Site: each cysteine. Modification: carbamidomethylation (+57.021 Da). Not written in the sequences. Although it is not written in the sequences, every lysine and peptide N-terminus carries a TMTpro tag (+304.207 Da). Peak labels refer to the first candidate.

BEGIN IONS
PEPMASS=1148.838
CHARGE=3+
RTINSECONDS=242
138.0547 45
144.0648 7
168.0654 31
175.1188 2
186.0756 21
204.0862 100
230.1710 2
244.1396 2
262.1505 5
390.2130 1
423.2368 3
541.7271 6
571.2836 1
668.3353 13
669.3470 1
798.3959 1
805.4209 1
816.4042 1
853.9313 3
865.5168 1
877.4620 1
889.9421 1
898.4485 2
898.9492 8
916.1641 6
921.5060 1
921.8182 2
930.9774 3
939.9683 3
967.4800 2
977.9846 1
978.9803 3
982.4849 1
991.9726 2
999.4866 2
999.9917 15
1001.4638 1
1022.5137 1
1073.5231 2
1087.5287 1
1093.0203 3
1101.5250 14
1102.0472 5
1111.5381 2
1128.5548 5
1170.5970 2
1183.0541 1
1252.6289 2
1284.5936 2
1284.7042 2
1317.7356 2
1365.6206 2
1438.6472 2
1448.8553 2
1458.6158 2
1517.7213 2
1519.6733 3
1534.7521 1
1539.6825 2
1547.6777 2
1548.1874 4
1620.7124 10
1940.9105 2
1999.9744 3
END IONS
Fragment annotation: 138.0547 ox HexNAc fragment; 144.0648 ox HexNAc fragment; 168.0654 ox HexNAc-2H2O; 175.1188 y1; 186.0756 ox HexNAc-H2O; 204.0862 ox HexNAc; 244.1396 y2-H2O; 262.1505 y2; 571.2836 y5; 668.3353 y6; 805.4209 b4-H2O; 898.4485 Y0(2+); 999.9917 Y1(2+); 1101.5250 y10; 1111.5381 b7-NH3; 1128.5548 b7; 1517.7213 b11-NH3; 1534.7521 b11
Plausible peptides:
1) FENQTGFPPPDSR with an N-glycan of about 1648 Da, composition not settled, taking the precursor as the M+1 isotope peak, highly likely, 90%

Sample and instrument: Sampled organism(s): Homo sapiens. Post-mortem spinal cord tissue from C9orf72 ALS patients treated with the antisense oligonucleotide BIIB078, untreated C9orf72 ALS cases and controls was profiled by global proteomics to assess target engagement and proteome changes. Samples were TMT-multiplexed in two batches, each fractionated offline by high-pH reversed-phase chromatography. The sample: run type: fraction series; material: spinal cord tissue; extract: high-pH reversed-phase peptide fraction; fraction: 55. Digest: trypsin. Spectra were recorded on Orbitrap Astral using HCD fragmentation.